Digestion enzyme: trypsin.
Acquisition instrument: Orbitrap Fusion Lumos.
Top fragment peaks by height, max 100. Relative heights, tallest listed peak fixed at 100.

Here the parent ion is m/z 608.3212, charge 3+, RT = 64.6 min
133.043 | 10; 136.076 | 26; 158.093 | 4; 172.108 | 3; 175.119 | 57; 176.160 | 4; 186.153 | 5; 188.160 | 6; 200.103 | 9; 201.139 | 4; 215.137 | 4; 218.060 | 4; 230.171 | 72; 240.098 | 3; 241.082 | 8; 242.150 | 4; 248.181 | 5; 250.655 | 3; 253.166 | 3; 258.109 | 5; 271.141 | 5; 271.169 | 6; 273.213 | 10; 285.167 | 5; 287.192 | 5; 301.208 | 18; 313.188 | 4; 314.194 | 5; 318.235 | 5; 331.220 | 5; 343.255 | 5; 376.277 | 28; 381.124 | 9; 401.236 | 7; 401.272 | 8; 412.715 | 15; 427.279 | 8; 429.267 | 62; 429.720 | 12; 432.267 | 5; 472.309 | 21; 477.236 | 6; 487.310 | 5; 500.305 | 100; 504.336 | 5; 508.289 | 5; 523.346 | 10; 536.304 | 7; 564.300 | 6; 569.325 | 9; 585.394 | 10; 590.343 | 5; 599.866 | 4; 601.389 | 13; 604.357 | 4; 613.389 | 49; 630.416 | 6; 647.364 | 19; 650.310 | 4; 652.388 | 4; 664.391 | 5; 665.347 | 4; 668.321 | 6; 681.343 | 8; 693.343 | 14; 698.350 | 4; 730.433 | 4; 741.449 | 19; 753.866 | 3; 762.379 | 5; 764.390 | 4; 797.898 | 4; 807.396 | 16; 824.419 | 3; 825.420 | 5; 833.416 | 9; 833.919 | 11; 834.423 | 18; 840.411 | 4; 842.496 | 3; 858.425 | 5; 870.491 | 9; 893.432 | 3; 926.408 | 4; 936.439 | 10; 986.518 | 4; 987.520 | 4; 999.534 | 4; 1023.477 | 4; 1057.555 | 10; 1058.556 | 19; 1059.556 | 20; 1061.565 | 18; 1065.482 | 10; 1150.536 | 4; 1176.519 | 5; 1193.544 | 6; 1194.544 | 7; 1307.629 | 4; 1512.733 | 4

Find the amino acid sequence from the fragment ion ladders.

Since the precursor at m/z 608.3212 has charge 3+, its neutral mass is 1821.942 Da.

The y ions, taken from the C-terminus, build up from water plus a proton (19.018):
y1 175.119: +156.101 = R
y2 331.220: +156.101 = R
y ion 664.391: +333.171 = unidentified residues
y ion 824.419: +160.028 = C(+57.02)
Delta (MH+ - last y): 998.53 = unidentified residues

b series, reading in from the N-terminus, initial value a proton (1.007):
b1 301.208: +300.201 = A with the terminal +229.16
b2 429.267: +128.059 = Q
b3 500.305: +71.038 = A
b4 613.389: +113.084 = L/I
b5 741.449: +128.060 = Q
b6 870.491: +129.042 = E
b7 999.534: +129.043 = E

Putting the steps together: (+229.16)-AQALQEEC(+57.02)[gap 333.171]RR. This is not a full sequence. Leu and Ile weigh the same, so both are written L.

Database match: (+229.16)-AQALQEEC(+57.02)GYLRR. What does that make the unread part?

GYL weighs 333.169, for the gap of 333.171.
Whole peptide: calculated 1821.936 Da, measured 1821.942.

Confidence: 99%
Explained peaks:
ion	m/z
Imm-C(cam)	133.04
Imm-Y	136.08
y1-17	158.09
internal QA-28	172.11
y1	175.12
internal QA	200.10
internal C(+57.02)G	218.06
intact tag	230.17
internal QE-18	240.10
internal LQ	242.15
internal QE	258.11
a1	273.21
b1	301.21
internal QAL	313.19
y2-17	314.19
y2	331.22
internal C(+57.02)GY	381.12
a2	401.27
y6^2	412.72
y3-17	427.28
b2	429.27
a3	472.31
y7^2	477.24
b3	500.31
a4	585.39
y4-17	590.34
b4	613.39
y5-17	647.36
y5	664.39
b5	741.45
y6-17	807.40
y6	824.42
a6	842.50
b6	870.49
y7-17	936.44
b7	999.53
y8-17	1065.48
y9-17	1193.54
y9-17 isotope	1194.54